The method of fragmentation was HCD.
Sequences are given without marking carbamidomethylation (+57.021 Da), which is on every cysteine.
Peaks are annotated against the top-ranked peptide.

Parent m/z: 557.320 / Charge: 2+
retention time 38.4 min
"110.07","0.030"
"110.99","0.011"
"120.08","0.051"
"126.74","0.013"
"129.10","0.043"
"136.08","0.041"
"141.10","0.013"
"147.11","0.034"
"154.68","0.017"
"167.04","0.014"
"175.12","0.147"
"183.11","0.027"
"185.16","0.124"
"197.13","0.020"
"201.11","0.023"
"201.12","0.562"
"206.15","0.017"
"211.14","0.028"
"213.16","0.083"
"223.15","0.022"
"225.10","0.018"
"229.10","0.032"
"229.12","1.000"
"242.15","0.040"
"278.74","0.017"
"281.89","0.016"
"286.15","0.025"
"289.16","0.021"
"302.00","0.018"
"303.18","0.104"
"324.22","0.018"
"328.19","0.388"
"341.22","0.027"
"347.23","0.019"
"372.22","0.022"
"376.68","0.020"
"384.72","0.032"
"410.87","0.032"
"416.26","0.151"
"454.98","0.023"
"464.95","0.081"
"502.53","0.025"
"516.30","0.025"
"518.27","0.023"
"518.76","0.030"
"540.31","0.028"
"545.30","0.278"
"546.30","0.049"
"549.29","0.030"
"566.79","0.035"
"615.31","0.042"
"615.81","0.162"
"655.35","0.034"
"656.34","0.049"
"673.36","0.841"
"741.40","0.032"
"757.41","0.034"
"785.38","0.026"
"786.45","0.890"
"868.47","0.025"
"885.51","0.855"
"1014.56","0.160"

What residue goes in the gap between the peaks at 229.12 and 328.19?
gap=99.07; residue=valine (V); residue mass=99.07

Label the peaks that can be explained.
175.12 y1; 303.18 y2; 416.26 y3; 545.30 y4; 673.36 y5; 786.45 y6; 885.51 y7; 1014.56 y8; 229.12 b2; 328.19 b3; 286.15 y2-NH3; 655.35 y5-H2O; 656.34 y5-NH3; 384.72 y6-H2O^2; 201.12 a2; 185.16 int. VL-CO; 213.16 int. VL; 242.15 int. LQ; 341.22 int. VLQ

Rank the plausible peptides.
VEVLQELQR
P(correct): 0.90

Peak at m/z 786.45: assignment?
m/z 786.45: y6, the last 6 residues (LQELQR), charge 1+.

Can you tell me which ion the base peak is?
That peak, m/z 229.12, is b2: the first 2 residues (VE), charge 1+.

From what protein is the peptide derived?
Large proline-rich protein BAG6 (BAG6, P46379), residues 277 to 285.